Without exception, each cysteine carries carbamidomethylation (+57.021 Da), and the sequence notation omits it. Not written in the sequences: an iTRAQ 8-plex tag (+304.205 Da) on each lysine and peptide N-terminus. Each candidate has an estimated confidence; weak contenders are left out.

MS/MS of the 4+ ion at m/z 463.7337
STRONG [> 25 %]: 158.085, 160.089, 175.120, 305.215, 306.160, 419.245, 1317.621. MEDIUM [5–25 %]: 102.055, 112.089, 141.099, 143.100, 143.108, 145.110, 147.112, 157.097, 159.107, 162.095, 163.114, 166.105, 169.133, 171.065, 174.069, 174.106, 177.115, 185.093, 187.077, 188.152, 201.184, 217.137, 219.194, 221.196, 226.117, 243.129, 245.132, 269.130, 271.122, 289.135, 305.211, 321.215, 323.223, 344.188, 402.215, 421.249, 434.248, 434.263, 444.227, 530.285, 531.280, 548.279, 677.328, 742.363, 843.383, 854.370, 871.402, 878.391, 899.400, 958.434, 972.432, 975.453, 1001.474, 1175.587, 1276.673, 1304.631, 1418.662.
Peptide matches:
1. ETGERPSNEEIMR, probability 0.99
Modifications: only the fixed ones
Chemical formula: C68[13C]7H126N23[15N]O28S
Theoretical neutral mass: 1850.9099 Da
Precursor error: -2.3 ppm
Explained intensity: 38%
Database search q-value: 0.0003
Species: Mus musculus
Precursor neutral mass: 1850.906 Da
Ion assignments:
mz,ion
419.245,y3
175.120,y1
306.160,y2
1317.621,y11
289.135,y2-NH3
975.453,y8
102.055,imm(E)
548.279,y4
305.211,tag ion
1418.662,y12
434.248,b1
1175.587,b8
531.280,b7++
402.215,y3-NH3
530.285,y4-H2O
677.328,y5
958.434,y8-NH3
878.391,y7
1304.631,b9

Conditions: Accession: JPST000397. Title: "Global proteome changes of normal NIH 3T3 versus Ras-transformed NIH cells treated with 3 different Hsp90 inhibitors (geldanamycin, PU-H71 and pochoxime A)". organism=Mus musculus. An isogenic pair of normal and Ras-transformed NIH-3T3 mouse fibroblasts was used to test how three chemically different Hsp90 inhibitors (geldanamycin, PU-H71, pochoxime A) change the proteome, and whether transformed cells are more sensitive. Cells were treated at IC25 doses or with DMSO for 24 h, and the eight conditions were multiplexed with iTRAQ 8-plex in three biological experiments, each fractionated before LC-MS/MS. Sample conditions: material: cultured fibroblast cells; time: 24 h treatment; medium: DMEM with 10% fetal bovine serum; mixed in run: normal NIH-3T3 and Ras-transformed NIH-3T3 cells treated with vehicle (DMSO), geldanamycin, PU-H71 or pochoxime A. Digested with trypsin. MS used: TripleTOF 5600.